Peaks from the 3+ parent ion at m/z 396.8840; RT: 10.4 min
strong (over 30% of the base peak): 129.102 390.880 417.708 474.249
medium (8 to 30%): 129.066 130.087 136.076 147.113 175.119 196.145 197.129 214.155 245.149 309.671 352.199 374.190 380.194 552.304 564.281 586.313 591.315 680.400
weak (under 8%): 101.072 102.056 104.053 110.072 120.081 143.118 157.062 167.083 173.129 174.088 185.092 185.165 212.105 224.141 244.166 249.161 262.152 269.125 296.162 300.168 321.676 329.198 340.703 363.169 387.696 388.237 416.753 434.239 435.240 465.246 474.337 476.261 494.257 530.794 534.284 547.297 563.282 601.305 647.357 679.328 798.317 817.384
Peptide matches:
1. QILSEEARSR (prob. 0.99)
Modified residues: none
Chemical formula: C48H85N17O18
Monoisotopic mass: 1187.6258 Da
Explained intensity: 48%
Cleavages seen: 8 of 9
Protein match: DNA-binding protein MMP0157 (MMP0157, Q6M0W1)
Position in protein: 50-59
Taxon: Methanococcus maripaludis
Neutral mass: 1187.630 Da
Residues the ladder does not order: A7-R8
Peak labels: 474.249 is y8^2, 417.708 is y7^2, 390.880 is precursor-H2O^3, 245.149 is y4^2, 374.190 is y6^2, 214.155 is a2, 175.119 is y1, 309.671 is y5^2, 530.794 is y9^2, 465.246 is y8-H2O^2, 101.072 is a1, 224.141 is b2-H2O, 262.152 is y2, 102.056 is imm E, 817.384 is y7-NH3, 601.305 is y5-NH3

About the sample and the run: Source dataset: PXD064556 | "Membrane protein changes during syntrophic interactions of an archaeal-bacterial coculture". Species listed for the study: Nitratidesulfovibrio vulgaris str. Hildenborough and Methanococcus maripaludis S2. The protease used was trypsin. Mass spectrometer: Orbitrap Exploris 480. Fragmentation method: HCD.